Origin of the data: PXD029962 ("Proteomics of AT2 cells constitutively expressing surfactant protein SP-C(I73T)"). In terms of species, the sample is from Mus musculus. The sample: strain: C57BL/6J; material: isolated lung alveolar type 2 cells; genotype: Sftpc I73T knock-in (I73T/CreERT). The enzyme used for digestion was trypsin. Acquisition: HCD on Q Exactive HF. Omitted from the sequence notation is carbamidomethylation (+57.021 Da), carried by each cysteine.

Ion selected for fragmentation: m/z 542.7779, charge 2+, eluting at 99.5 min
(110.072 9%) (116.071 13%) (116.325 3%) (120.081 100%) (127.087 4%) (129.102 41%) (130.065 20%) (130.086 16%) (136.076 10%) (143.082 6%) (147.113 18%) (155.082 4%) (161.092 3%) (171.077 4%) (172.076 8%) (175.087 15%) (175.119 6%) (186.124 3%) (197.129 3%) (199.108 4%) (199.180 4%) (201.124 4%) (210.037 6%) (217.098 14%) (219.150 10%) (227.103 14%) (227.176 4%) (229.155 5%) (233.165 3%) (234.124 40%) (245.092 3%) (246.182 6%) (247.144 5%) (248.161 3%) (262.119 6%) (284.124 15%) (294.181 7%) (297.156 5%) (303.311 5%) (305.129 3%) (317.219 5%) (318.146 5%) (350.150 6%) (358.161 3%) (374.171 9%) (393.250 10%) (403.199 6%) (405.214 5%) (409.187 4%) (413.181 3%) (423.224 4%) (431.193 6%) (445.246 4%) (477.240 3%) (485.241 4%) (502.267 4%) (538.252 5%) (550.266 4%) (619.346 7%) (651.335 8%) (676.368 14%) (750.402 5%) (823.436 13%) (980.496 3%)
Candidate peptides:
1. NFFGPEFVK	99%
Molecular formula: C54H73N11O13
Error: +2.1 ppm
Share of listed intensity explained: 60%
Backbone bonds with an ion: 6 of 8
From protein: Tyrosine-protein phosphatase non-receptor type 13 (Ptpn13, Q64512)
Location: 528-536
Measured neutral mass: 1083.541 Da
Stretches of unproven order: N1-F2, P5-E6
Peak identities: 120.08 (imm(F)), 127.09 (GP-CO internal), 129.10 (y1-H2O), 130.09 (y1-NH3), 147.11 (y1), 155.08 (GP internal), 199.11 (PE-CO internal), 219.15 (FV-CO internal), 227.10 (PE internal), 229.16 (y2-NH3), 234.12 (a2), 245.09 (b2-NH3), 246.18 (y2), 247.14 (FV internal), 262.12 (b2), 284.12 (GPE internal), 374.17 (PEF internal), 393.25 (y3), 409.19 (b3), 431.19 (FGPE internal), 477.24 (y8-NH3^2+), 619.35 (y5), 676.37 (y6), 823.44 (y7)
Likely also present: STFVLDEFK, charge 2, m/z 543.28; its peaks: 294.18 (y2), 423.22 (y3), 538.25 (y4), 651.34 (y5), 750.40 (y6)